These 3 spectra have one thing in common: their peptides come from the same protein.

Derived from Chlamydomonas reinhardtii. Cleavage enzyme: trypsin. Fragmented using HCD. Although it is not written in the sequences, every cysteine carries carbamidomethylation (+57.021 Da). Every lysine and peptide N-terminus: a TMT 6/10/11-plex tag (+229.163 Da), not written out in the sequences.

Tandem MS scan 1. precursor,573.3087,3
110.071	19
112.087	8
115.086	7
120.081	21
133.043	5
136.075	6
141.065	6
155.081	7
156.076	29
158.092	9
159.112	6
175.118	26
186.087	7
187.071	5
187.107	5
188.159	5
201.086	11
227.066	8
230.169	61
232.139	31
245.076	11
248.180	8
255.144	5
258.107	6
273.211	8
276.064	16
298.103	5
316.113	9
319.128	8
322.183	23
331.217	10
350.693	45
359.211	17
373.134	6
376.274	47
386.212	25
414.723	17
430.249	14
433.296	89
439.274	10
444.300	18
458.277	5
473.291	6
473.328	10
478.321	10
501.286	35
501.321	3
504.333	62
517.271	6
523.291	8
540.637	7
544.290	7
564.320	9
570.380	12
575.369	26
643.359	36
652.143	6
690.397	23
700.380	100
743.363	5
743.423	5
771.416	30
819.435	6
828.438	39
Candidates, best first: {"EAAAAGAGAEDAAGK": "99%"}
Peak assignments: y1 = 376.274 | y2 = 433.296 | y3 = 504.333 | y4 = 575.369 | y5 = 690.397 | y6 = 819.435 | b1 = 359.211 | b2 = 430.249 | b3 = 501.286 | b5 = 643.359 | b6 = 700.380 | b7 = 771.416 | b8 = 828.438 | a1 = 331.217 | a3 = 473.291 | a7 = 743.423 | int. GAG = 186.087 | int. DA = 187.071 | int. AE = 201.086 | int. ED-H2O = 227.066 | int. ED = 245.076 | int. GAE = 258.107 | int. AED-H2O = 298.103 | int. AED = 316.113 | int. GAED = 373.134 | tag ion = 230.169

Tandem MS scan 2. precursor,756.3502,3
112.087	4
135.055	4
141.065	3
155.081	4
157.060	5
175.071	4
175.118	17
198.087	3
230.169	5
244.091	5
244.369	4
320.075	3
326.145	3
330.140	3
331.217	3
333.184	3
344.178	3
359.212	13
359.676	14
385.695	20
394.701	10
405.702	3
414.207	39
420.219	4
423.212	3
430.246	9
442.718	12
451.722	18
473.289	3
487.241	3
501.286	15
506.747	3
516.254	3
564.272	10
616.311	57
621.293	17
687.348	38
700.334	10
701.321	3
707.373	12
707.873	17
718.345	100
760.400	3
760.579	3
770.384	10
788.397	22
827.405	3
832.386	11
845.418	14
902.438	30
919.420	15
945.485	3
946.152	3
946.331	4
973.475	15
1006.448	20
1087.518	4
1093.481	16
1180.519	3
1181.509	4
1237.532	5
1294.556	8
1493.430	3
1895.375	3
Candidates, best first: {"EAADATGGAGGSSSSNPGGSSSAR": "99%"}
Peak assignments: y1 = 175.118 | y3 = 333.184 | y4 = 420.219 | y6 = 564.272 | y7 = 621.293 | y8 = 718.345 | y8(2+) = 359.676 | y9 = 832.386 | y10 = 919.420 | y11 = 1006.448 | y12 = 1093.481 | y13 = 1180.519 | y14 = 1237.532 | y15 = 1294.556 | b1 = 359.212 | b2 = 430.246 | b3 = 501.286 | b4 = 616.311 | b5 = 687.348 | b6 = 788.397 | b7 = 845.418 | b8 = 902.438 | b9 = 973.475 | b11 = 1087.518 | y8-H2O = 700.334 | y8-NH3 = 701.321 | b6-H2O = 770.384 | b7-H2O = 827.405 | a1 = 331.217 | a3 = 473.289 | a6 = 760.400 | a9 = 945.485 | int. PG = 155.081 | int. SS-H2O = 157.060 | int. SS = 175.071 | int. NPGG = 326.145 | immonium R-NH3 = 112.087 | tag ion = 230.169

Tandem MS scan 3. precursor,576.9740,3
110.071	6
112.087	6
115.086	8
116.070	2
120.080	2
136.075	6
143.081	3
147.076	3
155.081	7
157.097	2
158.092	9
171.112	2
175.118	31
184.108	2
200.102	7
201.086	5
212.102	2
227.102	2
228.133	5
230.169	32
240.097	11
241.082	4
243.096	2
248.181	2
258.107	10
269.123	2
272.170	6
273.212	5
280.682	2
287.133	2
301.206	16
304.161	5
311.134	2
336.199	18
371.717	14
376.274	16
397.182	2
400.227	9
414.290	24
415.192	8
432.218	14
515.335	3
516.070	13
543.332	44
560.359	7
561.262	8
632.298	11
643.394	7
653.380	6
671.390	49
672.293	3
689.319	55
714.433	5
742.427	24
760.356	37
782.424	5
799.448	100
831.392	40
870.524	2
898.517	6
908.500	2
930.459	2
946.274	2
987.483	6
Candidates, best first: {"ALEQAGVAAGAEQER": "99%"}
Peak assignments: y1 = 175.118 | y2 = 304.161 | y3 = 432.218 | y4 = 561.262 | y5 = 632.298 | y6 = 689.319 | y7 = 760.356 | y8 = 831.392 | y9 = 930.459 | y10 = 987.483 | b1 = 301.206 | b2 = 414.290 | b3 = 543.332 | b4 = 671.390 | b5 = 742.427 | b6 = 799.448 | b7 = 898.517 | y1-NH3 = 158.092 | y2-NH3 = 287.133 | y3-NH3 = 415.192 | y6-NH3 = 672.293 | b4-H2O = 653.380 | b6-NH3 = 782.424 | a1 = 273.212 | a3 = 515.335 | a4 = 643.394 | a5 = 714.433 | a7 = 870.524 | int. AA-CO = 115.086 | int. AA = 143.081 | int. GV = 157.097 | int. VA = 171.112 | int. QA = 200.102 | int. AE = 201.086 | int. AGV = 228.133 | int. EQ-H2O = 240.097 | int. EQ = 258.107 | immonium R-NH3 = 112.087 | tag ion = 230.169

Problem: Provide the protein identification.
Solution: type I protein arginine methyltransferase (CHLRE_02g141626v5, A0A2K3E4A6).

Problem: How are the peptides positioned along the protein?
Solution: EAAAAGAGAEDAAGK (686-700), EAADATGGAGGSSSSNPGGSSSAR (701-724), ALEQAGVAAGAEQER (771-785).

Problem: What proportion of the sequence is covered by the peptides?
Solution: Sequence coverage: 54/1298 residues, 4%.